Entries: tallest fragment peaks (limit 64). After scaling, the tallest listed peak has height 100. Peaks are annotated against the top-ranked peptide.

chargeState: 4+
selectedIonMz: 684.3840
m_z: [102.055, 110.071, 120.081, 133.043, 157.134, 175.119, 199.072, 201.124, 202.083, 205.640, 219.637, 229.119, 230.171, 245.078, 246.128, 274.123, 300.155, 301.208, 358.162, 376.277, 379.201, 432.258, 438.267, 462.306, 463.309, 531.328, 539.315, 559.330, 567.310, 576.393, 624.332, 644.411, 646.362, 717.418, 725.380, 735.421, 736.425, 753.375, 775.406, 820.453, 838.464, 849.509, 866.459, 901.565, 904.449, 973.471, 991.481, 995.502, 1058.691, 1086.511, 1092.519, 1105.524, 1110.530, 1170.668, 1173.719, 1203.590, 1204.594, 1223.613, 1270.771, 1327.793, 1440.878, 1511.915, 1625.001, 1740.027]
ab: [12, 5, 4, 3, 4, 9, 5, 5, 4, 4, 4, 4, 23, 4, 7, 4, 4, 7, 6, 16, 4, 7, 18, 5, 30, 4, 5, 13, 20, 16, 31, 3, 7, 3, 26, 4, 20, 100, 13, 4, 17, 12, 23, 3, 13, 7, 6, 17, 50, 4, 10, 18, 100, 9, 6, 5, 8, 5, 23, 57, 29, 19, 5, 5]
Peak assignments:
175.119  y1+
432.258  y4+
531.328  y5+
644.411  y6+
1058.691  y8+
1173.719  y9+
1270.771  y10+
1327.793  y11+
1440.878  y12+
1511.915  y13+
1625.001  y14+
1740.027  y15+
301.208  b1+
438.267  b2+
219.637  b2++
567.310  b3+
624.332  b4+
753.375  b5+
866.459  b6+
995.502  b7+
1110.530  b8+
1223.613  b9+
1092.519  b8-H2O+
539.315  a3+
725.380  a5+
838.464  a6+
201.124  VT internal
229.119  DL internal
245.078  ED internal
300.155  GEI internal
358.162  IED internal
102.055  imm E
110.071  imm H
230.171  tag ion
Sequences that fit:
1) (tmt)-AHEGEIEDLALGPDGK(tmt)LVTVGR: secure
PTMs: a TMT 6/10/11-plex tag on the N-terminus and a TMT 6/10/11-plex tag on K16
Chemical formula: C114[13C]8H202N30[15N]2O38
Theoretical neutral mass: 2733.5067 Da
Bonds covered: 18 of 21
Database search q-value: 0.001
From protein: Guanine nucleotide-exchange factor SEC12 (PREB, Q9HCU5)
Protein positions: 194-215
Taxon: Homo sapiens
Precursor neutral mass: 2733.507 Da
Residues whose order the peaks leave open: G15-K16, T19-G21

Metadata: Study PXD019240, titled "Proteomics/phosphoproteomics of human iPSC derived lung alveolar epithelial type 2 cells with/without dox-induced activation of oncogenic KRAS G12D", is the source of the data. Species of origin: Homo sapiens. The digestion used trypsin. MS used: Q Exactive HF-X. Fragments with a clear isotope pattern were recalculated as singly charged ions.